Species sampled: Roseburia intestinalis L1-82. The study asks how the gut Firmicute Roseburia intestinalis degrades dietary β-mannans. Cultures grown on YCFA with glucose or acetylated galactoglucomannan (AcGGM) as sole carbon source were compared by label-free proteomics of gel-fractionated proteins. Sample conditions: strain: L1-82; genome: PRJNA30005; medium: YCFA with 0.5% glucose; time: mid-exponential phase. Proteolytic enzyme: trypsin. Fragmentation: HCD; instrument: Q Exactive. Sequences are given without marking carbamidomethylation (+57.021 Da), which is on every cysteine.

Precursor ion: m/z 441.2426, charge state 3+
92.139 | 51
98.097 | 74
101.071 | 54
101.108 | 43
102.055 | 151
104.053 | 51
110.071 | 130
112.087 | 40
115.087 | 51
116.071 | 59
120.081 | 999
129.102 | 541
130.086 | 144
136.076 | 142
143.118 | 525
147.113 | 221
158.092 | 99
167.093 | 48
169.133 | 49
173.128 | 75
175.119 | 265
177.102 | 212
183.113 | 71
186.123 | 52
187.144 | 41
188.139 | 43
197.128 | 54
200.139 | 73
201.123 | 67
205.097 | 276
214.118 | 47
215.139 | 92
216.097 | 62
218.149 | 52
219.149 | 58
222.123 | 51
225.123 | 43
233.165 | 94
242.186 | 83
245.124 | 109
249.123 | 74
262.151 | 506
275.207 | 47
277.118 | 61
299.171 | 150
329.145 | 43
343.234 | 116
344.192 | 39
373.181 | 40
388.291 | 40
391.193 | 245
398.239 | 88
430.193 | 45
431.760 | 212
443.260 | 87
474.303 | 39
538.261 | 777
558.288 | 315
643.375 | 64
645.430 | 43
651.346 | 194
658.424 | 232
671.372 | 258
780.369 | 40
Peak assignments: 120.081 is imm. F, 538.261 is y4, 262.151 is y2, 558.288 is b5, 175.119 is y1, 671.372 is b6, 391.193 is y3, 651.346 is y5, 102.055 is imm. E, 245.124 is y2-NH3, 158.092 is y1-NH3, 443.260 is b4, 249.123 is internal-FE-CO, 643.375 is a6, 216.097 is internal-TN, 277.118 is internal-FE, 186.123 is internal-NV-CO, 214.118 is internal-NV, 430.193 is internal-TNVD, 329.145 is internal-NVD, 101.108 is a1, 112.087 is imm. R-NH3, 373.181 is y3-H2O, 344.192 is b3
Putative peptide: KTNVDILFESR
Chance of being right: 0.99
Modified residues: none
Theoretical neutral mass: 1320.7038 Da
Bond coverage: 8 of 10
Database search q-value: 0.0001
Source protein: Bifunctional phosphatase/peptidyl-prolyl cis-trans isomerase (RIL182_01165, C7G600)
Stretches of unproven order: K1-N3